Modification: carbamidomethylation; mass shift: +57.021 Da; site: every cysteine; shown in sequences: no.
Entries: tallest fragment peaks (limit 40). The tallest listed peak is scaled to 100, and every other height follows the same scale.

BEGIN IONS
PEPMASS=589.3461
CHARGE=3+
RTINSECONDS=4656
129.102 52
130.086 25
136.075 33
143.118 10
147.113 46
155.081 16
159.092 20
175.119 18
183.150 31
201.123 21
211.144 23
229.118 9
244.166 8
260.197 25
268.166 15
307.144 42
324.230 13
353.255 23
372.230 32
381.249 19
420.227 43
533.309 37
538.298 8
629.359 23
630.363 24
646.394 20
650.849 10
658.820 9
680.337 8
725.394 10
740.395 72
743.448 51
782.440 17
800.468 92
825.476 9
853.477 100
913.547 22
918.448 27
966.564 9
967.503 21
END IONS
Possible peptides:
- APKDIASGLIGPLIICK (confidence 0.99)
Theoretical neutral mass: 1765.0172 Da
Error: -0.4 ppm
Matched intensity: 72%
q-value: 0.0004
Protein: Ceruloplasmin (CP, P00450)
Protein positions: 185-201
Peptide ends: one end was not made by the enzyme
Peak annotations: 129.102 is y1-18; 130.086 is y1-17; 147.113 is y1; 155.081 is internal-GP; 183.150 is internal-PL-28; 201.123 is internal-DI-28; 211.144 is internal-PL; 229.118 is internal-DI; 268.166 is internal-IGP; 307.144 is y2; 324.230 is internal-PLI; 372.230 is y6(2+); 381.249 is internal-LIGP; 420.227 is y3; 533.309 is y4; 646.394 is y5; 740.395 is b8; 743.448 is y6; 800.468 is y7; 853.477 is b9; 913.547 is y8; 966.564 is b10

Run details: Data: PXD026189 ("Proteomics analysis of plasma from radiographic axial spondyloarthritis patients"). The sample material stems from Homo sapiens. Recorded for this sample: material: depleted plasma; time: baseline; treatment: none (pre-treatment); clinical group: axial spondyloarthritis, responder. Proteolytic enzyme: trypsin. Data were collected on Q Exactive HF.